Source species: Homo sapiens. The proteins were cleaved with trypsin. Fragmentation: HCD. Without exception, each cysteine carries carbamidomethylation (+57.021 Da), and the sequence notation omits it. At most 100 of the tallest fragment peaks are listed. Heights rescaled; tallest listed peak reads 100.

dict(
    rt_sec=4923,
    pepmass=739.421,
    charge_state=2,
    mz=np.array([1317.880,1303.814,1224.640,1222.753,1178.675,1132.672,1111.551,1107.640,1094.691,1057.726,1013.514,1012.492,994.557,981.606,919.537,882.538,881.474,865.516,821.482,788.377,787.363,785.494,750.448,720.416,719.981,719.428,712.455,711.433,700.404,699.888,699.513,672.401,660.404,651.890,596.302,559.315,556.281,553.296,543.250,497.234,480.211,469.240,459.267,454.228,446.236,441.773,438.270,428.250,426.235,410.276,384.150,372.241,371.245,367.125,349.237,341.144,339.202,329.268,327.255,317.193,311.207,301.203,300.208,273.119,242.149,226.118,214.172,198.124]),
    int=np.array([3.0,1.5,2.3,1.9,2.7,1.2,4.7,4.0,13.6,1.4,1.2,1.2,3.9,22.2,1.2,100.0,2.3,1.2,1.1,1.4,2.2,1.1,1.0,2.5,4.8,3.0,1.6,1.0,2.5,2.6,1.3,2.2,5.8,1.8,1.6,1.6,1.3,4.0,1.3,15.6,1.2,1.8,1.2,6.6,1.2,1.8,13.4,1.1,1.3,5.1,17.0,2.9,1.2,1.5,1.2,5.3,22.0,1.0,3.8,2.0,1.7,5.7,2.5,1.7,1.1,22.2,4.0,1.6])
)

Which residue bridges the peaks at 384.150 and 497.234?
Delta = 113.084; match: leucine or isoleucine (L/I) (residue mass 113.084).

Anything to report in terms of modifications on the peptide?
Yes. To be listed: carbamylation on the N-terminus.

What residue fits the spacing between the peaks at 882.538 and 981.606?
The gap comes to 99.068. The residue that fits is valine (V), residue mass 99.068.

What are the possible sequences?
1. (carb)-DPQLVPILIEAAR - 0.99

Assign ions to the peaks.
y3	317.193
y4	446.236
y5	559.315
y6	672.401
y8	882.538
y8++	441.773
y9	981.606
y10	1094.691
y11	1222.753
y12++	660.404
b3	384.150
b4	497.234
b5	596.302
y8-NH3	865.516
y12-NH3++	651.890
b3-NH3	367.125
b4-NH3	480.211
a4	469.240
internal PQ-CO	198.124
internal PQ	226.118
internal QL	242.149
internal PQL	339.202
internal PQLV	438.270